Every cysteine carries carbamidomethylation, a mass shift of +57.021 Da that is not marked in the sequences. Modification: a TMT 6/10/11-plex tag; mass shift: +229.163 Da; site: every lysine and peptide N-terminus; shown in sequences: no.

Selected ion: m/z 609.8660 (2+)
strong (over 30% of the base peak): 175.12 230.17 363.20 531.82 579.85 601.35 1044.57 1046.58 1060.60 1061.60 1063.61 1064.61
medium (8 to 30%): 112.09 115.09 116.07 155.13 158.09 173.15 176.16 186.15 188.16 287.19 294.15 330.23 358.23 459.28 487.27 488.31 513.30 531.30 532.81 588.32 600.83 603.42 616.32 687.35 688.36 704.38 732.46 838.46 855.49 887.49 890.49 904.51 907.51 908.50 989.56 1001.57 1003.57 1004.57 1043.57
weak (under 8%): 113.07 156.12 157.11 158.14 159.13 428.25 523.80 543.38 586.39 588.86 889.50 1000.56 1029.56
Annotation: immonium R-NH3 = 112.09; y1-H2O = 157.11; y1-NH3 = 158.09; y1 = 175.12; cleaved tag = 230.17; b1 = 287.19; a2 = 330.23; b2 = 358.23; a3 = 459.28; b3 = 487.27; y3-NH3 = 586.39; a4 = 588.32; p-NH3++ = 601.35; y3 = 603.42; b4 = 616.32; b5 = 687.35; y4 = 732.46
Match: GAEEAKR [confident, 99%]
Molecular formula: C46[13C]8H93N13[15N]2O16; Monoisotopic mass: 1217.7134 Da; Mass error: +3.3 ppm; Share of listed intensity explained: 35%; Bonds covered: 6 of 6; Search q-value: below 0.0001; From protein: Phosphoglycerate mutase 2 (Pgam2, O70250); Taxon: Mus musculus; Neutral mass: 1217.717 Da; Order taken from the database: none

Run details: The analysed material came from Mus musculus. The enzyme used for digestion was trypsin. Instrument = Q Exactive HF.